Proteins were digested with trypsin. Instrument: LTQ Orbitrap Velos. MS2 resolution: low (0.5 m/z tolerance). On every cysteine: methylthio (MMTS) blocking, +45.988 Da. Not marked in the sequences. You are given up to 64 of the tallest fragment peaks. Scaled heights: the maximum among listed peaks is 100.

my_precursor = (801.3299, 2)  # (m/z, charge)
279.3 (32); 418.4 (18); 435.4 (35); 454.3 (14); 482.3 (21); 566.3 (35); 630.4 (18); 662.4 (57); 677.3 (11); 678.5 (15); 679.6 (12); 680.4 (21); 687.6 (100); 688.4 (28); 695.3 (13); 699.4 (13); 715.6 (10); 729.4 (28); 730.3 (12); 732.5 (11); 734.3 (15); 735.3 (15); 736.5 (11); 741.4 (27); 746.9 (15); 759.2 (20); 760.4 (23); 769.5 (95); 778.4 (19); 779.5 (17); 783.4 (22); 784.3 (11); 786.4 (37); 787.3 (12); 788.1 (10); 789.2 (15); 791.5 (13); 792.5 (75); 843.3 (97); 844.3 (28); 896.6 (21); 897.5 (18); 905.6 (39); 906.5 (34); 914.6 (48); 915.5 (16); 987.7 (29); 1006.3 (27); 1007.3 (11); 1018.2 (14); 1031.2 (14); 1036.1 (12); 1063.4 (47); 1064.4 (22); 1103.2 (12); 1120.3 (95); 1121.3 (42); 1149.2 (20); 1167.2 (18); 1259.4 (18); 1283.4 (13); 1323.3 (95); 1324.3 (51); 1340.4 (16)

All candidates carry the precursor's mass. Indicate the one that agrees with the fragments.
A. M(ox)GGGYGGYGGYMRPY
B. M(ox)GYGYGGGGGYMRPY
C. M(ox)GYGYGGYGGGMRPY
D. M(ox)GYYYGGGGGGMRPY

Answer A: M(ox)GGGYGGYGGYMRPY. b and y ions matched in the spectrum: 18 for A, 12 for B, 9 for C and 10 for D.

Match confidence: confident
Marked peaks: 279.3: y2 | 435.4: y3 | 454.3: a5 | 482.3: b5 | 566.3: y4 | 662.4: b13++ | 699.4: y13++ | 729.4: y5 | 730.3: y5 isotope | 741.4: b8-H2O | 759.2: b8 | 786.4: y6 | 787.3: y6 isotope | 792.5: prec-H2O++ | 843.3: y7 | 844.3: y7 isotope | 1006.3: y8 | 1007.3: y8 isotope | 1018.2: b11-H2O | 1063.4: y9 | 1064.4: y9 isotope | 1120.3: y10 | 1121.3: y10 isotope | 1149.2: b12-H2O | 1167.2: b12 | 1283.4: y11 | 1323.3: b13 | 1324.3: b13 isotope | 1340.4: y12